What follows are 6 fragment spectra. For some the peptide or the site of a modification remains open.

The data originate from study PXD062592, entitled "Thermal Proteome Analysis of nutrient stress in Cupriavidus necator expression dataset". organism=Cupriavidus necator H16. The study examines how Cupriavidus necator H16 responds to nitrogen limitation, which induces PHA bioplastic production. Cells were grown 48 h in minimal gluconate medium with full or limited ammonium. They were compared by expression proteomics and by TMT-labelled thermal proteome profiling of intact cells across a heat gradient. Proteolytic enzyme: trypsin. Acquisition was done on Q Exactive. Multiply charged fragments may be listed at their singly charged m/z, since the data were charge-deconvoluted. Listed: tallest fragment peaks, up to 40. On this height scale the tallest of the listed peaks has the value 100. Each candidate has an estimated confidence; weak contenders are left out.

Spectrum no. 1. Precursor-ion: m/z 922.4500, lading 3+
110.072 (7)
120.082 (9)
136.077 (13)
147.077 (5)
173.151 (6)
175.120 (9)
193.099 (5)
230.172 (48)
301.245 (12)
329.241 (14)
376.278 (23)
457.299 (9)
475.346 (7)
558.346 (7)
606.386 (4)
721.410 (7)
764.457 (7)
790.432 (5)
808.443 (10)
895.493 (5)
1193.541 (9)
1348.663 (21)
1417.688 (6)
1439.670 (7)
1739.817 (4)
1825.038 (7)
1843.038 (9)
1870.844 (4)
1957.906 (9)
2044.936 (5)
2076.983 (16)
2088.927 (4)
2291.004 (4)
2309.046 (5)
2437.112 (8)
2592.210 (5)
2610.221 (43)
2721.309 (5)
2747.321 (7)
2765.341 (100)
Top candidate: (+229.16)-VQTYSPYAYDGATAMMSAMVK(+229.16) with a sodium ion in place of a proton (+21.982 Da) (unlocalised) (confidence 90%)
Organism: Cupriavidus necator
Ion assignments:
parent 2765.341
whole tag 230.172
y1 376.278
b1 329.241
imm. Y 136.077
a1 301.245
b5 808.443
y16 1957.906
b2 457.299
y20 2437.112
b10 1439.670
b4 721.410
b3 558.346
y5 764.457
y2 475.346
b5-H2O 790.432
y19 2309.046
y17 2044.936
y6 895.493
b19 2291.004
b15 1870.844
b14 1739.817
y3 606.386
b17 2088.927

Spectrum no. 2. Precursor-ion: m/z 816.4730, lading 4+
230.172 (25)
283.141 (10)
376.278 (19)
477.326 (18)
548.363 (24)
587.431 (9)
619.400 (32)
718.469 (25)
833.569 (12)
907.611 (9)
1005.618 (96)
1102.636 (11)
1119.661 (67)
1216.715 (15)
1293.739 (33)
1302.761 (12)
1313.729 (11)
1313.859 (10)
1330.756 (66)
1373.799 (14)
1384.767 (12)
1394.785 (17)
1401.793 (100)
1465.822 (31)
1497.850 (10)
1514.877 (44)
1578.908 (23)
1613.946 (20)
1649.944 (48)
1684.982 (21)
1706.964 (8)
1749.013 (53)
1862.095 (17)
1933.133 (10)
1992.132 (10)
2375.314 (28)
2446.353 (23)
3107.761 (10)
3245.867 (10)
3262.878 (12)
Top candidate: not identified

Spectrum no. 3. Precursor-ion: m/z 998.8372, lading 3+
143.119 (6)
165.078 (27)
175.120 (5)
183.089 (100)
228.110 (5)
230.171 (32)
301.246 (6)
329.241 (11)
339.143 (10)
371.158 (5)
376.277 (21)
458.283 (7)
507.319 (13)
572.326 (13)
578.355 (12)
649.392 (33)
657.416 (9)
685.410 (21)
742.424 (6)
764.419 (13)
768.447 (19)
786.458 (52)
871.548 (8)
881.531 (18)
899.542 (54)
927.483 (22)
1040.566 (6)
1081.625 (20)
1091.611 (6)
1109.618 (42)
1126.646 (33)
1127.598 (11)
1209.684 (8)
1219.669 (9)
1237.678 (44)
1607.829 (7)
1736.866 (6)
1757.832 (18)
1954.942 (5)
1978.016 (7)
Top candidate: (+229.16)-VEGGITLH(+57.02)QP(+15.99)TGDEMSIYDAAMK(+229.16) (confidence 70%)
Ion assignments:
b7 899.542
b6 786.458
y4 649.392
whole tag 230.171
y6 927.483
b5 685.410
y1 376.277
b6-H2O 768.447
b7-H2O 881.531
y2 507.319
y5 764.419
b4 572.326
y3 578.355
y8 1127.598
b1 329.241
a5 657.416
a7 871.548
b2 458.283
b13 1607.829
a1 301.246
b14 1736.866
y7 1040.566
b16 1954.942

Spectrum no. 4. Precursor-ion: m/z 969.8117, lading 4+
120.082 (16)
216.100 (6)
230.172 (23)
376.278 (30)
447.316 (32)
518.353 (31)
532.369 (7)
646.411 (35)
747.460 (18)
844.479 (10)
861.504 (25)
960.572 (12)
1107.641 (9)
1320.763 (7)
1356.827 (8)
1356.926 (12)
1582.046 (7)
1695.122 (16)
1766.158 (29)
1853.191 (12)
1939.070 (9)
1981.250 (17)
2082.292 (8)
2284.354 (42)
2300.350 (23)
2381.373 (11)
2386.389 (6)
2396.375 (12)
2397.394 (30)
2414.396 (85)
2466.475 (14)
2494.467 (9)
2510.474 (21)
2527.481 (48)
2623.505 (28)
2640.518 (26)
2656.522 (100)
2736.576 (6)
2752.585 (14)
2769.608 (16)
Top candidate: no confident match

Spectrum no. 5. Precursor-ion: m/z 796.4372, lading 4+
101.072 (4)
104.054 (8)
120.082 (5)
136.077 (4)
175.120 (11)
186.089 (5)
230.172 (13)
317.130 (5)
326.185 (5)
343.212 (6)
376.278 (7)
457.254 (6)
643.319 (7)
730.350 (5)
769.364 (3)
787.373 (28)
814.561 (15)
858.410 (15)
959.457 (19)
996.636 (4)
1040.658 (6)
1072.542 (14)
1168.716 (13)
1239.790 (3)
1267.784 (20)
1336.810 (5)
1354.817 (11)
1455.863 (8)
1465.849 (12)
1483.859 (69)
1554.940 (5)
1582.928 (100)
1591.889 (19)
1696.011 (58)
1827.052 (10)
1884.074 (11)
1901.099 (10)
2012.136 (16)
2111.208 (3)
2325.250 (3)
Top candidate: (+229.16)-AGVK(+229.16)PEQVSEVIMGQVLTAGSGQ(+0.98)NPAR (confidence 95%)
Calculated mass: 3181.7171 Da | Share of listed intensity explained: 91% | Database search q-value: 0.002 | Organism: Cupriavidus necator
Ion assignments:
b11 1582.928
b10 1483.859
b12 1696.011
y8 787.373
b8 1267.784
y10 959.457
b15 2012.136
b4 814.561
y9 858.410
y11 1072.542
whole tag 230.172
b7 1168.716
b10-H2O 1465.849
b9 1354.817
y1 175.120
b14 1884.074
b13 1827.052
a10 1455.863
imm. M 104.054
y6 643.319
y4 457.254
b6 1040.658
y3 343.212
b9-H2O 1336.810
a11 1554.940
int MGQ 317.130
y7 730.350
y3-NH3 326.185
int GQ 186.089
imm. Q 101.072
b16 2111.208
y8-H2O 769.364
a8 1239.790

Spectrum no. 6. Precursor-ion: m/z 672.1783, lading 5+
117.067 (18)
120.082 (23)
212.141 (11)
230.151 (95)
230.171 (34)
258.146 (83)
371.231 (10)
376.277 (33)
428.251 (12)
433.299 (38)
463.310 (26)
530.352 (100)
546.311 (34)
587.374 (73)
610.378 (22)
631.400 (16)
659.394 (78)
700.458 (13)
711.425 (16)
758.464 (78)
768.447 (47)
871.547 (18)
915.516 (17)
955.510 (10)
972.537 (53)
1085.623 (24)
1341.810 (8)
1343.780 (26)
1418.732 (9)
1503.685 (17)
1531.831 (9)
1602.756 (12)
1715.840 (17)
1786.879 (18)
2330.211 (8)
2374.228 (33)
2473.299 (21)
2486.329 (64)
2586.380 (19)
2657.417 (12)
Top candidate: (+229.16)-TASGIVIPDNAAEK(+229.16)PDQGEVLAIGPGK(+229.16) plus a sodium ion in place of a proton (+21.982 Da), site not determined (confidence 90%)
Organism: Cupriavidus necator
Ion assignments:
y3 530.352
int SGI 258.146
b5 659.394
b6 758.464
y4 587.374
y20 2486.329
y2 433.299
whole tag 230.171
b4 546.311
b19 2374.228
y1 376.277
b20 2473.299
b21 2586.380
b7 871.547
a5 631.400
y5 700.458
b22 2657.417
y13 1531.831